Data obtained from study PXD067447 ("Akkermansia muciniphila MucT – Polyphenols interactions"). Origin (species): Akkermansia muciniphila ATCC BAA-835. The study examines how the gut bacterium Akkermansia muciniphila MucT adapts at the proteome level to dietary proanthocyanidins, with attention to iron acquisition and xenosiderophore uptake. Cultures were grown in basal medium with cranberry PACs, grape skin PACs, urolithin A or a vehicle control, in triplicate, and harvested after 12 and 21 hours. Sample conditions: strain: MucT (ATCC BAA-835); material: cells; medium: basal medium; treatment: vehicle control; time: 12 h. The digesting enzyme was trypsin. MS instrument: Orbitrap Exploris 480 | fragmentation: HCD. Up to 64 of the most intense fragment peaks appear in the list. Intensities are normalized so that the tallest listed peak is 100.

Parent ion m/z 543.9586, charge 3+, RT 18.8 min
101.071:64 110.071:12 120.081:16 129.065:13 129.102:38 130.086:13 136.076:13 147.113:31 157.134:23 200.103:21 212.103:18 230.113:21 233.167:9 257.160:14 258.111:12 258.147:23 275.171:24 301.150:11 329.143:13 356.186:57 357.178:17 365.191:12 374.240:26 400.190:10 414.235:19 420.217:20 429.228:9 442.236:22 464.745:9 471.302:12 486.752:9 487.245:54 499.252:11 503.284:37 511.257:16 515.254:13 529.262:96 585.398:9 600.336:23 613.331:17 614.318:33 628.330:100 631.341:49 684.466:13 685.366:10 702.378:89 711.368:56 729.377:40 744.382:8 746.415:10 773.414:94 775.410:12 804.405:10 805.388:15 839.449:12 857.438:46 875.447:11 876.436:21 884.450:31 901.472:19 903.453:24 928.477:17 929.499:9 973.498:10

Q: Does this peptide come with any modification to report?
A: Nope.

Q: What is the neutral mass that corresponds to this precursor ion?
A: It is 1628.854 Da, since (m/z − 1.00728) × 3 gives that value.

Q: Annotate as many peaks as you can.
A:
  101.071 immonium Q
  129.102 y1-H2O
  130.086 y1-NH3
  147.113 y1
  200.103 internal QA
  212.103 internal TQ-H2O
  230.113 internal TQ
  257.160 y2-H2O
  258.111 internal QE
  258.147 y2-NH3
  275.171 y2
  301.150 b3
  329.143 internal AQE
  356.186 b7-H2O^2
  357.178 internal QEV
  365.191 b7^2
  374.240 y3
  414.235 b4
  420.217 b8-H2O^2
  442.236 y8-H2O^2
  464.745 b9^2
  503.284 y4
  511.257 b5-H2O
  529.262 b5
  600.336 a6
  613.331 y5-H2O
  614.318 y5-NH3
  628.330 b6
  631.341 y5
  702.378 y6
  711.368 b7-H2O
  729.377 b7
  773.414 y7
  857.438 b8
  884.450 y8-NH3
  901.472 y8
  928.477 b9

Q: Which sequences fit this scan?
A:
1. KGDIDVTQAAQEVQK (prob. 0.90)